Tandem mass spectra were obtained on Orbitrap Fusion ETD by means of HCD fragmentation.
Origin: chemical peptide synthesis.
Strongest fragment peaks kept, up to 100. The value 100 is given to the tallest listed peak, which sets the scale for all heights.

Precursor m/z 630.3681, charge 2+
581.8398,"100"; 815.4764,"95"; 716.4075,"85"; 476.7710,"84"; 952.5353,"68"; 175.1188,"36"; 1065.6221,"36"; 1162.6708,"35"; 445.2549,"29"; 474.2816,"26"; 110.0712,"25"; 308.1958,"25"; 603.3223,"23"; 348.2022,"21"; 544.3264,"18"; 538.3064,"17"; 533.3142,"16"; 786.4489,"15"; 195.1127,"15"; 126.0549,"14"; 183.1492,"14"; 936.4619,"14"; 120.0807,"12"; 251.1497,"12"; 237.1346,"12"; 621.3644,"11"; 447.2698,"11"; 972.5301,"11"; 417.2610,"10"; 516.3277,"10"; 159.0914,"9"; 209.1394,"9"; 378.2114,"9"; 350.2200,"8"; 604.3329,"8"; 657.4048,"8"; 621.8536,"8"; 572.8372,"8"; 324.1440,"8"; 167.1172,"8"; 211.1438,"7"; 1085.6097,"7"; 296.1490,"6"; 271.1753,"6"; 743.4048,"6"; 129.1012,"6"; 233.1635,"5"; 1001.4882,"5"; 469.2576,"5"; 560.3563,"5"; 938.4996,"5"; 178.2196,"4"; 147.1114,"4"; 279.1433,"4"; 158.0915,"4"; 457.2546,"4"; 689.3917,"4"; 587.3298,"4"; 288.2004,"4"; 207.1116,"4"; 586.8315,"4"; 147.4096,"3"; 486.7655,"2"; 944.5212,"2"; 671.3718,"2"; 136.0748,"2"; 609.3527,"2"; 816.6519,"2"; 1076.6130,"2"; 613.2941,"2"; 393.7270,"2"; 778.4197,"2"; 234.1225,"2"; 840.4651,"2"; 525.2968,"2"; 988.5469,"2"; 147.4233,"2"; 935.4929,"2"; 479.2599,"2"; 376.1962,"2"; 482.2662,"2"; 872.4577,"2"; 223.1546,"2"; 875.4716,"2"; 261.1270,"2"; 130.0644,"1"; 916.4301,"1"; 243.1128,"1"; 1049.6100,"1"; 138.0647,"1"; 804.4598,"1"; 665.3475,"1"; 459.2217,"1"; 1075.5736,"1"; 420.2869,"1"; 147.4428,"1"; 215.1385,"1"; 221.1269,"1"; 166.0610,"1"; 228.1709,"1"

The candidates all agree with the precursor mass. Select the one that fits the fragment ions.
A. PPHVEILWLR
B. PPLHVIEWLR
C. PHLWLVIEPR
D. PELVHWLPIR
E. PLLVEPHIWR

(B)

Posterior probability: 99%
Peak assignments:
110.0712	imm H
158.0915	y1-17
159.0914	imm W
167.1172	a2
175.1188	y1
183.1492	int PL-28
195.1127	b2
209.1394	int HV-28
211.1438	int PL
223.1546	int LH-28
237.1346	int HV
251.1497	int LH
271.1753	y2-17
288.2004	y2
308.1958	b3
348.2022	int PLH
350.2200	int LHV
393.7270	b7(2+)
417.2610	a4
445.2549	b4
447.2698	int PLHV
457.2546	y3-17
474.2816	y3
476.7710	y7(2+)
479.2599	int HVIE
486.7655	b8(2+)
516.3277	a5
533.3142	y8(2+)
544.3264	b5
560.3563	int PLHVI
572.8372	y9-18(2+)
581.8398	y9(2+)
603.3223	y4
604.3329	y4+i
621.3644	parent-18(2+)
621.8536	parent-17(2+)
657.4048	b6
689.3917	int PLHVIE
716.4075	y5
786.4489	b7
815.4764	y6
944.5212	a8
952.5353	y7
972.5301	b8
1065.6221	y8
1085.6097	b9
1162.6708	y9